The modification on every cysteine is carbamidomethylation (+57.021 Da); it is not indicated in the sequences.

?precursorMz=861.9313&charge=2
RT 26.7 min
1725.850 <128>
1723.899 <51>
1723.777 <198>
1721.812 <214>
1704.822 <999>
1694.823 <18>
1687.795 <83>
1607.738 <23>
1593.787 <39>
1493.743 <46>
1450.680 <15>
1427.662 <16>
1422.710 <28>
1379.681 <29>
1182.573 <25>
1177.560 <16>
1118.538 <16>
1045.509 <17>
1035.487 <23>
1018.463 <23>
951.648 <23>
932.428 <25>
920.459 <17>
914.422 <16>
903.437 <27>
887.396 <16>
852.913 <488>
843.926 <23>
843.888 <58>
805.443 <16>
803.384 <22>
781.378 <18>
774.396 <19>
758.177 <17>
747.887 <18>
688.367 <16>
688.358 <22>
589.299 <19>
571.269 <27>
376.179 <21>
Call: QGINQHLEDVNVDNK (0.99)
Formula: C71H115N23O27
Monoisotopic mass: 1721.8333 Da
Cleavages seen: 7 of 14
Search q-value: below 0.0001
Order not fixed by the main ion series: Q1-Q5, N11-V12, D13-K15
Fragment ions: 376.18 -> y(3) | 589.30 -> y(5) | 688.36 -> y(6) | 803.38 -> y(7) | 932.43 -> y(8) | 1045.51 -> y(9) | 1182.57 -> y(10) | 920.46 -> b(8) | 1035.49 -> b(9) | 914.42 -> y(8)-H2O | 774.40 -> b(7)-NH3 | 903.44 -> b(8)-NH3 | 1018.46 -> b(9)-NH3 | 852.91 -> p-H2O++

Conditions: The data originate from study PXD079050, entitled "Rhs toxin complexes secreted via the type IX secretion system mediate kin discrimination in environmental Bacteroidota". The sample material stems from Chryseobacterium nematophagum. Conditions of this sample: material: culture supernatant (secreted proteins); time: overnight culture; extract: TCA precipitation. The sample was digested using trypsin. Spectra from timsTOF HT.